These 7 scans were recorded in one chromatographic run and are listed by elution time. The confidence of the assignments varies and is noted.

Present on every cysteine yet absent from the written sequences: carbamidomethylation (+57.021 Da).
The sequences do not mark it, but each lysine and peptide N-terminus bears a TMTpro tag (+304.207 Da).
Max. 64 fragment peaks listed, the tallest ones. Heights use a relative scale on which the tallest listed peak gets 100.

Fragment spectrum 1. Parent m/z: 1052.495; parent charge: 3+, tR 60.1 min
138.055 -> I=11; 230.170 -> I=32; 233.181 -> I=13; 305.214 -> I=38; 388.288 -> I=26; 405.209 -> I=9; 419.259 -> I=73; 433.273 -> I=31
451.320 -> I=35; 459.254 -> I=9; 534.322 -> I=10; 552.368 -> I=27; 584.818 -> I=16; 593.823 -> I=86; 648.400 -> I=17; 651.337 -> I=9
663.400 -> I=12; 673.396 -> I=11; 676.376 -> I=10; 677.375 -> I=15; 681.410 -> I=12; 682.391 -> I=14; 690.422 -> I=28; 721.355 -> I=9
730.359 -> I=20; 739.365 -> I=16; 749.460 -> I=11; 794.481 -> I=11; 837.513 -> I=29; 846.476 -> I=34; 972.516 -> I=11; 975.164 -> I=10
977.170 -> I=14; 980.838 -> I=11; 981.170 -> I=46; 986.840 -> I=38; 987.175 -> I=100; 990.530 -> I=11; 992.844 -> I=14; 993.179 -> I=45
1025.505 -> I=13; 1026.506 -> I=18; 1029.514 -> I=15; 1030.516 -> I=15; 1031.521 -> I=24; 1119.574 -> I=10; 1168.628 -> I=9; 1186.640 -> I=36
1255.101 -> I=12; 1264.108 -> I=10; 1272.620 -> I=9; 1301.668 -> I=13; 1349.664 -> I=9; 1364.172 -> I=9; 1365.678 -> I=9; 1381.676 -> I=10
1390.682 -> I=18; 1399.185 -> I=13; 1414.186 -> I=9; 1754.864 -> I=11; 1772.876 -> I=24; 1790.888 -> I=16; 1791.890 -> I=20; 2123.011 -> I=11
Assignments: y1 +K = 451.320, y2 +T = 552.368, y3 +E = 681.410, y4 +R = 837.513, y4²⁺ = 419.259, y7 +FSD = 1186.640, y7²⁺ = 593.823, y8 +D = 1301.668, y8²⁺ = 651.337, b1 +Q = 433.273, b2 +T = 534.322, b3 +R = 690.422, y3-H2O = 663.400, y7-H2O = 1168.628, y7-H2O²⁺ = 584.818, b3-NH3 = 673.396, b5-H3PO4 = 846.476, b7-H3PO4 = 990.530, b8-H3PO4 = 1119.574, whole tag = 305.214
Peptide call: QTRSS[Phospho]GSET[Phospho]EQVVDFSDRETK via the M+1 peak [0.35]; or QTRS[Phospho]SGSET[Phospho]EQVVDFSDRETK via the M+1 peak [0.35]; or QTRSSGS[Phospho]ET[Phospho]EQVVDFSDRETK via the M+1 peak [0.20]

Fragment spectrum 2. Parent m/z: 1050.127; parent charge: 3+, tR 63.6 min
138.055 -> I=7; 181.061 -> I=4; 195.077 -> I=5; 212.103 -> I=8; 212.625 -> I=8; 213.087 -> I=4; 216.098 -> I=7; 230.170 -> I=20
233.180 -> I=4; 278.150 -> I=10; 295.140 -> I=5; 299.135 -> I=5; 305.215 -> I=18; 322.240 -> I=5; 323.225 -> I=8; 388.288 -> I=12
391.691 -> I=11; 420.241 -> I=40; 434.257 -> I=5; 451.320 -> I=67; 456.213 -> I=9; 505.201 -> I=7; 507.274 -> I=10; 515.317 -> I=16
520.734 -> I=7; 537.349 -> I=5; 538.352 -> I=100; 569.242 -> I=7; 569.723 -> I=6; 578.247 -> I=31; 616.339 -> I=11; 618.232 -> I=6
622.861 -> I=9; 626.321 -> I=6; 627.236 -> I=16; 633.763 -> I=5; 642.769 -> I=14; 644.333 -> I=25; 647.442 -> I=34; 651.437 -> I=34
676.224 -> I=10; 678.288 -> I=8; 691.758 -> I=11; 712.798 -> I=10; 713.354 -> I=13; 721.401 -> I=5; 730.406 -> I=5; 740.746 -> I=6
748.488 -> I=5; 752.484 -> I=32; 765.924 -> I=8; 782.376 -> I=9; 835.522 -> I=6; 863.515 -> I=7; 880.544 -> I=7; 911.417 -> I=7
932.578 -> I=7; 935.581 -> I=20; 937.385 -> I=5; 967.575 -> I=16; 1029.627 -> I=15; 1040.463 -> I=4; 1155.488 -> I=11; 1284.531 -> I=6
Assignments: b1 +D = 420.241, b2 +S = 507.274, b6 = 911.417, b7 +E = 1040.463, b8 +D = 1155.488, y5-NH3²⁺ = 278.150, whole tag = 305.215
Peptide call: DSETSSEDDSDSEDEMPVTVNTPQAR via the M+3 peak [0.60]

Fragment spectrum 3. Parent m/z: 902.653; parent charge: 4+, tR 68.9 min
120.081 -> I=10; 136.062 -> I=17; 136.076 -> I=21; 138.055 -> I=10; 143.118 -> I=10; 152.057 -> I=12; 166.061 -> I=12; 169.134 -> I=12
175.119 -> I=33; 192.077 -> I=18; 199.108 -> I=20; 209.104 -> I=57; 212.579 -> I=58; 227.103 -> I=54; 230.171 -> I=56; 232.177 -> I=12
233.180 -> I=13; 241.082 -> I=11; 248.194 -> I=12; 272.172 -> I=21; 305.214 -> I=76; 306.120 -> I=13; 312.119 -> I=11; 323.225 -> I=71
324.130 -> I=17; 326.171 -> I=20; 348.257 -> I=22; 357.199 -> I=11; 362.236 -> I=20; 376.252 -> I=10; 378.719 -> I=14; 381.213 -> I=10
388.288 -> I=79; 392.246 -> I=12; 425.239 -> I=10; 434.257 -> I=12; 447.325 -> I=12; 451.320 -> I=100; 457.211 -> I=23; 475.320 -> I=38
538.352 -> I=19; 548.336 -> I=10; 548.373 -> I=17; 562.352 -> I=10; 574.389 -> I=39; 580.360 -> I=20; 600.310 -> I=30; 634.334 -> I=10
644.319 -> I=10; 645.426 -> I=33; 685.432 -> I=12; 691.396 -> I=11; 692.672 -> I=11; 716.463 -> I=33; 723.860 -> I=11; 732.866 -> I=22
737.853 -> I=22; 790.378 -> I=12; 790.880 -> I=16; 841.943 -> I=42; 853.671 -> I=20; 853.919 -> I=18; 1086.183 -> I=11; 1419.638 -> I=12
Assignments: y1 +K = 451.320, y2 +E = 580.360, b1 +G = 362.236, b2 +L = 475.320, b3 +V = 574.389, b4 +A = 645.426, b5 +A = 716.463, y2-H2O = 562.352, y3-H2O = 691.396, a2 = 447.325, immonium Y = 136.076, whole tag = 305.214
Peptide call: GLVAAY[Phospho]S[Phospho]GESDSEEEQ[Deamidated]ERGGPEREEK [0.30]; or GLVAAYS[Phospho]GES[Phospho]DSEEEQERGGPEREEK via the M+1 peak [0.15]; or GLVAAY[Phospho]S[Phospho]GESDSEEEQERGGPEREEK via the M+1 peak [0.15]; or GLVAAYS[Phospho]GESDS[Phospho]EEEQERGGPEREEK via the M+1 peak [0.15]

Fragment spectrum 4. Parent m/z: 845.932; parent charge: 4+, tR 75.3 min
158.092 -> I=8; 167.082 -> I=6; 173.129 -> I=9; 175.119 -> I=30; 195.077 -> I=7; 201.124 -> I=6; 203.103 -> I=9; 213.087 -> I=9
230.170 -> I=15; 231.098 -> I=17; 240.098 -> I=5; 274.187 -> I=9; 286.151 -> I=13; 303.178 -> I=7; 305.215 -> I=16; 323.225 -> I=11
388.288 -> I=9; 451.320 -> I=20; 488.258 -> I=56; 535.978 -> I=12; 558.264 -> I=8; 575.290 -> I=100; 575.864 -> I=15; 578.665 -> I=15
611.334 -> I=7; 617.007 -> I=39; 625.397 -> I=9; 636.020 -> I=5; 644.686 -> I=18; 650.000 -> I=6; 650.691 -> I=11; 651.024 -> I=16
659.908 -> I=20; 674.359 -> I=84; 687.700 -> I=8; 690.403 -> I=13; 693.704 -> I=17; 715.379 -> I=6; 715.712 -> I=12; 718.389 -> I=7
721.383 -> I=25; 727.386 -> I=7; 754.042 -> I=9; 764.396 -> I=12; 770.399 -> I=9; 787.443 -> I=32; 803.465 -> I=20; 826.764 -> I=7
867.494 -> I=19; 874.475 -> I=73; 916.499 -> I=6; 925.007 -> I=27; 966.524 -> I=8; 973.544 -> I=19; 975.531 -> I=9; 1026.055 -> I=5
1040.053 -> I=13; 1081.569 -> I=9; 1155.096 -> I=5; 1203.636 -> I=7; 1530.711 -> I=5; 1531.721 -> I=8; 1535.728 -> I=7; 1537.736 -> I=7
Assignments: y1 +R = 175.119, y2 +Q = 303.178, y4 +GQ = 488.258, y5 +S = 575.290, y6 +V = 674.359, y7 +L = 787.443, y8 +S = 874.475, y9 +V = 973.544, y11 +TE = 1203.636, b4²⁺ = 575.864, b5²⁺ +V = 625.397, y1-NH3 = 158.092, y2-NH3 = 286.151, y5-NH3 = 558.264, y14-NH3 = 1531.721, b6-H3PO4²⁺ = 659.908, b9-H3PO4²⁺ = 803.465, b10-H3PO4²⁺ = 867.494, b11-H3PO4²⁺ = 925.007, b12-H3PO4²⁺ = 975.531, b13-H3PO4²⁺ = 1040.053, b15-H3PO4²⁺ = 1155.096, int(SL-CO) = 173.129, int(SL) = 201.124, int(TE-CO) = 203.103, int(TE-H2O) = 213.087, int(TE) = 231.098, whole tag = 305.215
Peptide call: KRQEVS[Phospho]GTEQDTETEVSLVSGQQR via the M+1 peak [0.90]; or KRQEVSGT[Phospho]EQDTETEVSLVSGQQR via the M+1 peak [0.05]

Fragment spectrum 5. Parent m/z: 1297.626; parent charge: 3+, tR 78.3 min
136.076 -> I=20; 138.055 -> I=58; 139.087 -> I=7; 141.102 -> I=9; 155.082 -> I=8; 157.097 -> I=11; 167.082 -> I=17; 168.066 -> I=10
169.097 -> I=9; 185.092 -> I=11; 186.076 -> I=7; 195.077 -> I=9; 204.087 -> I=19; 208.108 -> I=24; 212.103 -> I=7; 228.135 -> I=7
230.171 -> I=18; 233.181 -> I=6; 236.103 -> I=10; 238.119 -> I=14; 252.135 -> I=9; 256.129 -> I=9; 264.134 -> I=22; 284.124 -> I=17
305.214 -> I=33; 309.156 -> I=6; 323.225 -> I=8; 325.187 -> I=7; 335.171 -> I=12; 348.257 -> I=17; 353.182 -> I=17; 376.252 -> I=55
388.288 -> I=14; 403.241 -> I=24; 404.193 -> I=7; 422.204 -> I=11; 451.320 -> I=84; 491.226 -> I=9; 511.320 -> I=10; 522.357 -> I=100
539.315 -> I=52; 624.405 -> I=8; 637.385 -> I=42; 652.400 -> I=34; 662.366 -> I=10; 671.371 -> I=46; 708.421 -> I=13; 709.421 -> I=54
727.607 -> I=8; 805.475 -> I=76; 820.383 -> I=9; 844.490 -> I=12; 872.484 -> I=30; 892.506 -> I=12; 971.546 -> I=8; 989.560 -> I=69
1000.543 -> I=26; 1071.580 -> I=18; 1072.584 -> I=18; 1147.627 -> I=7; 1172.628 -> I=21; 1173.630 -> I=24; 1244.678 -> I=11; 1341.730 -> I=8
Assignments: y1 +K = 451.320, y2 +A = 522.357, y3 +D = 637.385, y4 +A = 708.421, y5 +P = 805.475, y5²⁺ = 403.241, y6 +S = 892.506, y7 +P = 989.560, y9 +GT = 1147.627, y10 +P = 1244.678, y11 +P = 1341.730, y11²⁺ = 671.371, b1 +A = 376.252, b2 +Y = 539.315, b3 +L = 652.400, b4 +G = 709.421, b5 +Y = 872.484, b6 +Q = 1000.543, b7 +A = 1071.580, b8 +T = 1172.628, y7-H2O = 971.546, y11-H2O²⁺ = 662.366, a1 = 348.257, a2 = 511.320, a3 = 624.405, a5 = 844.490, int(PA-CO) = 141.102, int(PG) = 155.082, int(PS-CO) = 157.097, int(PS-H2O) = 167.082, int(PA) = 169.097, int(PS) = 185.092, int(PGT-H2O) = 238.119, int(PPG) = 252.135, int(PGT) = 256.129, int(PAD) = 284.124, int(PPGT) = 353.182, immonium Y = 136.076, whole tag = 305.214, b7 13C = 1072.584, b8 13C = 1173.630
Peptide call: AYLGYQATPSGSSGSLSTSSSSS[Phospho]PPGTPSPADAK via the M+2 peak [0.15]; or AYLGYQATPS[Phospho]GSSGSLSTSSSSSPPGTPSPADAK via the M+2 peak [0.15]; or AYLGYQATPSGS[Phospho]SGSLSTSSSSSPPGTPSPADAK via the M+2 peak [0.10]; or AYLGYQATPSGSS[Phospho]GSLSTSSSSSPPGTPSPADAK via the M+2 peak [0.10]

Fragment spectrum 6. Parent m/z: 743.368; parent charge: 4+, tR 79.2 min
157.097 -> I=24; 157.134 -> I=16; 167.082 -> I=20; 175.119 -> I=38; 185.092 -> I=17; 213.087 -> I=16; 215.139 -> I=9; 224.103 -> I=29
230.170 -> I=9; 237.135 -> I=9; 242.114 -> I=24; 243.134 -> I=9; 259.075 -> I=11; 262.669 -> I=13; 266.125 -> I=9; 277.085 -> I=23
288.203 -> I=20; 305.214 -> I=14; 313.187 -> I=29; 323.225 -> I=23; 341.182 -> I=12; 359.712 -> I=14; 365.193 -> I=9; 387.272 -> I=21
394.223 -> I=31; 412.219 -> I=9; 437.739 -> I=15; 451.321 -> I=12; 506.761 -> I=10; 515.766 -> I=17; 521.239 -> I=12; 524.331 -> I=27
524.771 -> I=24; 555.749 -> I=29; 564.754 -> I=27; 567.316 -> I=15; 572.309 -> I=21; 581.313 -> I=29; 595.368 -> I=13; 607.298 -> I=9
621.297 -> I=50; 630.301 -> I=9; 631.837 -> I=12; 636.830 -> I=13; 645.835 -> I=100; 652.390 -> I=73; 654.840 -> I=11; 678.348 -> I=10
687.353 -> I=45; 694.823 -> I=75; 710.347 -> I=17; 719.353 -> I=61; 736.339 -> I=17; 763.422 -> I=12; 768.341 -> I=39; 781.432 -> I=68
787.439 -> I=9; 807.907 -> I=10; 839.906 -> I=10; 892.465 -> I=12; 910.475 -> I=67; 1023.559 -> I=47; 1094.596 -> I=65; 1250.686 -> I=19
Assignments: y1 +R = 175.119, y2 +L = 288.203, y3 +V = 387.272, y4 +H = 524.331, y4²⁺ = 262.669, y5 +A = 595.368, y6 +G = 652.390, y12 = 1250.686, b3²⁺ +RQE = 359.712, b4-H3PO4 = 787.439, b4-H3PO4²⁺ = 394.223, int(PSG-H2O) = 224.103, int(PSG) = 242.114, int(GAH) = 266.125, int(GAHV) = 365.193, whole tag = 305.214
Peptide call: RQES[Phospho]GSS[Phospho]LEPPSGLALEDGAHVLR via the M+1 peak [0.25]; or RQES[Phospho]GS[Phospho]SLEPPSGLALEDGAHVLR via the M+1 peak [0.25]; or RQES[Phospho]GSSLEPPS[Phospho]GLALEDGAHVLR via the M+1 peak [0.20]; or RQES[Phospho]GS[Phospho]SLEPPSGLALDEGAHVLR via the M+1 peak [0.10]

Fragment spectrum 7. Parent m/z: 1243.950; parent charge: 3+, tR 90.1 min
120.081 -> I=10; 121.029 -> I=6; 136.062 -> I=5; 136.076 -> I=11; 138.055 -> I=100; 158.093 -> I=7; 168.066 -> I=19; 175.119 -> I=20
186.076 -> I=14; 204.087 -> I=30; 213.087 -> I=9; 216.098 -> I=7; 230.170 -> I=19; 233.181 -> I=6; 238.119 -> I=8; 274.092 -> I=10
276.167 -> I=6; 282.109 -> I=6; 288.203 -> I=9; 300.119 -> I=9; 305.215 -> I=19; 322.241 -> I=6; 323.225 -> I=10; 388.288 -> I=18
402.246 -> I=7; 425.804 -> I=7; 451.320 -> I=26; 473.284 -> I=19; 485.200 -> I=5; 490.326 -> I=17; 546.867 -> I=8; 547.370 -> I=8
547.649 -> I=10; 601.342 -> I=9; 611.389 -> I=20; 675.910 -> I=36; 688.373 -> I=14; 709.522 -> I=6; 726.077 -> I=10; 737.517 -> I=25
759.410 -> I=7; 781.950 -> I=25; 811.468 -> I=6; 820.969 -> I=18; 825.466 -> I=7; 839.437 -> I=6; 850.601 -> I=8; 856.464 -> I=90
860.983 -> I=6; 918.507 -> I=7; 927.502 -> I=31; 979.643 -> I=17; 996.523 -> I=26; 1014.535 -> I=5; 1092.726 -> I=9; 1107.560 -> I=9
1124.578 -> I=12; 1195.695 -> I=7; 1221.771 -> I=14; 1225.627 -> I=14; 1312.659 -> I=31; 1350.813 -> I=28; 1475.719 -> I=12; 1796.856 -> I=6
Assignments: y1 +R = 175.119, y2 +L = 288.203, y3 +N = 402.246, y4 +A = 473.284, y5 +Q = 601.342, y6 +S = 688.373, y7 +A = 759.410, y8 +P = 856.464, y9 +A = 927.502, b1 +K = 737.517, b2 +L = 850.601, b2²⁺ = 425.804, b3 +E = 979.643, b3²⁺ = 490.326, b4 +L = 1092.726, b4²⁺ = 546.867, b5 +E = 1221.771, b5²⁺ = 611.389, b6 +E = 1350.813, b6²⁺ = 675.910, b8²⁺ +PD = 781.950, b9²⁺ +S = 825.466, b10²⁺ +A = 860.983, y1-NH3 = 158.093, y8-NH3 = 839.437, y10-H3PO4 = 996.523, y11-H3PO4 = 1124.578, y12-H3PO4 = 1225.627, y13-H3PO4 = 1312.659, y14-H3PO4 = 1475.719, y17-H3PO4 = 1796.856, a1 = 709.522, int(PD) = 213.087, int(SQ) = 216.098, int(PDS-H2O) = 282.109, int(PDS) = 300.119, int(SSFY) = 485.200, immonium F = 120.081, immonium Y = 136.076, whole tag = 305.215, b4²⁺ 13C = 547.370
Peptide call: KLELEEPDSANSSFYSTQS[Phospho]APASQANLR via the M+1 peak [0.90]; or KLELEEPDSANSSFYST[Phospho]QSAPASQANLR via the M+1 peak [0.05]

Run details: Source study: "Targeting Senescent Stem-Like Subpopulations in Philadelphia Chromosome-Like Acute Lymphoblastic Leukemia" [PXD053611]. The sample was obtained from Mus musculus. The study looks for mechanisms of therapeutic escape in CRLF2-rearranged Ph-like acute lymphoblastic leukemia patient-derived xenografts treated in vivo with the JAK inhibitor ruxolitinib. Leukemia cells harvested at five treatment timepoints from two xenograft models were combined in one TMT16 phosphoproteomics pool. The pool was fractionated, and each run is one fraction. Conditions of this sample: run type: fraction series; material: leukemia cells from xenograft; health: CRLF2-rearranged Ph-like B-cell acute lymphoblastic leukemia; treatment: ruxolitinib in vivo; extract: TiO2 phosphopeptide enrichment; mixed channels: ruxolitinib 0, 3, 7, 28, 56 days in two xenograft models; fraction: 19. For digestion, trypsin was used. The mass spectrometer used was Q Exactive HF, with HCD as the fragmentation method.